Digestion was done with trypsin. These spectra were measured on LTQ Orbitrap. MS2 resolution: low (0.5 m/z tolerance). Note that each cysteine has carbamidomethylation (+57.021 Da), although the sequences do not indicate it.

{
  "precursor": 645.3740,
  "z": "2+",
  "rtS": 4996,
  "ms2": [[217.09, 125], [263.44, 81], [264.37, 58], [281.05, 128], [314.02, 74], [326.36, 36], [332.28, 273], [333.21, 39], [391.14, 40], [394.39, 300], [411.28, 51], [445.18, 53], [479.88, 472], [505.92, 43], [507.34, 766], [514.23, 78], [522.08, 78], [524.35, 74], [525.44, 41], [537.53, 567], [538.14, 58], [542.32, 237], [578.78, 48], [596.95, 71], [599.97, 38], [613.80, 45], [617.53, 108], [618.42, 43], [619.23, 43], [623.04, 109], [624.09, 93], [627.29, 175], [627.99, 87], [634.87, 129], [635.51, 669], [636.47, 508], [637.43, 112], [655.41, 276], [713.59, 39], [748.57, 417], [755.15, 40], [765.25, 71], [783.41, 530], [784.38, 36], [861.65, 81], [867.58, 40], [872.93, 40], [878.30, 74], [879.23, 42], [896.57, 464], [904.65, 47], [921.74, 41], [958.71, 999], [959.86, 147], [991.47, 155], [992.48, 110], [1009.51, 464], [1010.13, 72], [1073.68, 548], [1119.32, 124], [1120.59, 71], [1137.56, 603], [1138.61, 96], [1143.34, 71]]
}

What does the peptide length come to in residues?
The peptide has 11 residues.

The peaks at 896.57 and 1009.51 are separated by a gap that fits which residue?
A gap of 112.94 fits leucine or isoleucine (L/I), residue mass 113.08.

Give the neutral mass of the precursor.
The calculation (m/z − 1.00728) × 2 returns 1288.733 Da.

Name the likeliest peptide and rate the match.
TDDPLLQLLQK[+6.0201]
Assignment confidence: 99%

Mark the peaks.
958.71 is y8; 507.34 is y4; 635.51 is y5; 1137.56 is b10; 537.53 is y9²⁺; 1073.68 is y9; 783.41 is b7; 479.88 is y8²⁺; 896.57 is b8; 1009.51 is b9; 748.57 is y6; 394.39 is y3; 655.41 is b6; 332.28 is b3; 542.32 is b5; 991.47 is b9-H2O; 959.86 is y8 isotope; 281.05 is y2; 217.09 is b2; 992.48 is b9-H2O isotope; 1138.61 is b10 isotope; 861.65 is y7; 514.23 is a5; 524.35 is b5-H2O; 314.02 is b3-H2O; 1120.59 is b10-NH3; 411.28 is b4-H2O; 784.38 is b7 isotope